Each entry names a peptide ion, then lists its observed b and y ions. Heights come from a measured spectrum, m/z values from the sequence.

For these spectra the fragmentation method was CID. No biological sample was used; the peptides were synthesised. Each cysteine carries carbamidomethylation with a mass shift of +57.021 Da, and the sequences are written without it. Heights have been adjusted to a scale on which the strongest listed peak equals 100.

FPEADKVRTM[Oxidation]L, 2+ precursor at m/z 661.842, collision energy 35
<pre>
245.128 8 <b2>
279.137 1 <y2>
318.181 1 <y5^2>
374.171 11 <b3>
380.185 3 <y3>
382.228 1 <y6^2>
394.203 1 <b7^2>
439.742 1 <y7^2>
445.208 6 <b4>
472.253 8 <b8^2>
475.260 7 <y8^2>
522.777 7 <b9^2>
536.286 25 <y4>
539.782 17 <y9^2>
560.235 27 <b5>
588.308 100 <y10^2>
596.295 26 <b10^2>
635.354 26 <y5>
688.330 10 <b6>
763.449 33 <y6>
787.398 8 <b7>
878.476 20 <y7>
943.500 8 <b8>
949.514 28 <y8>
1044.547 2 <b9>
1078.556 18 <y9>
1175.609 1 <y10>
1191.583 1 <b10>
</pre>

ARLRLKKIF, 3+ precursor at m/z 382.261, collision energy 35
<pre>
166.086 55 <y1>
171.118 1 <b3^2>
204.136 1 <y3^2>
228.146 2 <b2>
249.169 14 <b4^2>
268.184 1 <y4^2>
279.170 13 <y2>
305.711 1 <b5^2>
324.726 1 <y5^2>
341.230 3 <b3>
369.758 8 <b6^2>
407.265 2 <y3>
433.806 100 <b7^2>
459.318 9 <y7^2>
490.348 99 <b8^2>
497.331 1 <b4>
535.360 1 <y4>
537.369 1 <y8^2>
610.415 1 <b5>
648.444 2 <y5>
738.510 1 <b6>
866.605 1 <b7>
</pre>

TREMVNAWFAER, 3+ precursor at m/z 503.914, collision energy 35
<pre>
175.119 2 <y1>
188.103 1 <y3^2>
258.156 3 <b2>
259.623 1 <b4^2>
261.637 10 <y4^2>
304.162 7 <y2>
309.157 3 <b5^2>
354.677 41 <y5^2>
366.179 7 <b6^2>
375.199 47 <y3>
390.195 10 <y6^2>
401.697 33 <b7^2>
447.217 11 <y7^2>
494.737 52 <b8^2>
496.751 2 <y8^2>
518.239 5 <b4>
522.267 100 <y4>
562.271 1 <y9^2>
568.271 38 <b9^2>
603.790 8 <b10^2>
617.308 12 <b5>
626.793 1 <y10^2>
668.311 5 <b11^2>
708.346 37 <y5>
731.350 7 <b6>
779.383 9 <y6>
802.388 24 <b7>
893.426 3 <y7>
988.467 5 <b8>
</pre>

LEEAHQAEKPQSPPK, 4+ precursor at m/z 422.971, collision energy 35
<pre>
122.586 1 <y2^2>
147.113 1 <y1>
171.113 1 <y3^2>
243.134 12 <b2>
244.166 2 <y2>
261.157 1 <y7^3>
290.640 1 <b5^2>
304.171 1 <y8^3>
327.184 2 <y6^2>
341.218 1 <y3>
346.173 1 <b9^3>
354.669 1 <b6^2>
370.536 2 <y10^3>
372.177 1 <b3>
390.188 1 <b7^2>
391.232 1 <y7^2>
428.250 1 <y4>
443.214 1 <b4>
450.221 1 <b12^3>
454.709 1 <b8^2>
455.753 1 <y8^2>
482.916 100 <y13^3>
491.272 4 <y9^2>
514.923 1 <b14^3>
555.301 5 <y10^2>
556.309 1 <y5>
567.283 1 <b10^2>
580.273 2 <b5>
623.831 1 <y11^2>
653.362 2 <y6>
659.349 3 <y12^2>
674.828 1 <b12^2>
708.331 1 <b6>
723.355 1 <b13^2>
771.881 1 <b14^2>
779.368 1 <b7>
781.457 1 <y7>
908.411 1 <b8>
910.499 1 <y8>
981.536 1 <y9>
1036.506 1 <b9>
</pre>

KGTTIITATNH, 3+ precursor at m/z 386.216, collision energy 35
<pre>
144.089 1 <b3^2>
156.077 3 <y1>
186.087 1 <y3^2>
186.124 1 <b2>
221.606 9 <y4^2>
251.155 3 <b5^2>
270.120 4 <y2>
272.130 74 <y5^2>
287.171 1 <b3>
307.697 84 <b6^2>
328.672 52 <y6^2>
358.221 63 <b7^2>
371.167 50 <y3>
388.219 1 <b4>
393.740 7 <b8^2>
435.738 2 <y8^2>
442.204 38 <y4>
444.263 7 <b9^2>
486.261 3 <y9^2>
501.285 100 <b10^2>
501.303 100 <b5>
514.772 2 <y10^2>
543.252 83 <y5>
614.387 44 <b6>
656.336 5 <y6>
715.435 5 <b7>
786.472 1 <b8>
</pre>

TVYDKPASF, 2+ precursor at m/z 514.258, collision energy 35
<pre>
166.086 1 <y1>
201.123 26 <b2>
253.118 1 <y2>
275.155 1 <y5^2>
304.158 1 <b5^2>
324.155 1 <y3>
364.187 3 <b3>
388.203 1 <b7^2>
414.200 8 <y7^2>
421.208 2 <y4>
431.719 1 <b8^2>
463.735 1 <y8^2>
479.214 1 <b4>
549.303 2 <y5>
607.309 1 <b5>
664.330 8 <y6>
704.361 1 <b6>
775.398 2 <b7>
827.393 100 <y7>
862.430 3 <b8>
926.462 1 <y8>
</pre>